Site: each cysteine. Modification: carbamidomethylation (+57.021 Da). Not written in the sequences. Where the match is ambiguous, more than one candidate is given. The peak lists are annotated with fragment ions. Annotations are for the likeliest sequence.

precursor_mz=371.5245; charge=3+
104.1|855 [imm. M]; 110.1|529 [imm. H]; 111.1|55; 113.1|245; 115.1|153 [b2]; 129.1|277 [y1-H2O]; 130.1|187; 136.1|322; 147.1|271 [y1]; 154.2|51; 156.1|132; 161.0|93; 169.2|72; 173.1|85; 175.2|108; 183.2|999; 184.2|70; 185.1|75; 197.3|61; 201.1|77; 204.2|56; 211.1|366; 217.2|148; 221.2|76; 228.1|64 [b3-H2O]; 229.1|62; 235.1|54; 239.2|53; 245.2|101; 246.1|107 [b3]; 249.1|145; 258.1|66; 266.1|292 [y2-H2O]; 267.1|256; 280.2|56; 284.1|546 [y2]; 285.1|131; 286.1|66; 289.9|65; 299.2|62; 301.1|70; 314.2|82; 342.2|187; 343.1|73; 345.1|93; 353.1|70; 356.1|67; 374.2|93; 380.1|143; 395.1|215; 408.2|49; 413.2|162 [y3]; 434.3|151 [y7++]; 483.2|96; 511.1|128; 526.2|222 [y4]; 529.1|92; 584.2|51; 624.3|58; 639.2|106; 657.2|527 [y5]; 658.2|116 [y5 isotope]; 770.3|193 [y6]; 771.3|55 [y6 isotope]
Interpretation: GGMPIMIEHK (very high)
Modifications: none | Formula: C48H81N13O13S2 | Theoretical neutral mass: 1111.5518 Da | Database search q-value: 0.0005 | Protein match: Uncharacterized protein (SPN3US_0099, G5DEJ2) | Residues: 34-43 | Taxon: Salmonella phage | Observed mass: 1111.552 Da

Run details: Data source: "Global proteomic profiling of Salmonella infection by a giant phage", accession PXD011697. Source species: Salmonella phage SPN3US. Sample details: material: cells; medium: M9CA medium with glucose. enzyme=trypsin. Instrument of acquisition: Orbitrap Fusion Lumos. Low-resolution MS/MS; allow 0.5 m/z on fragment masses.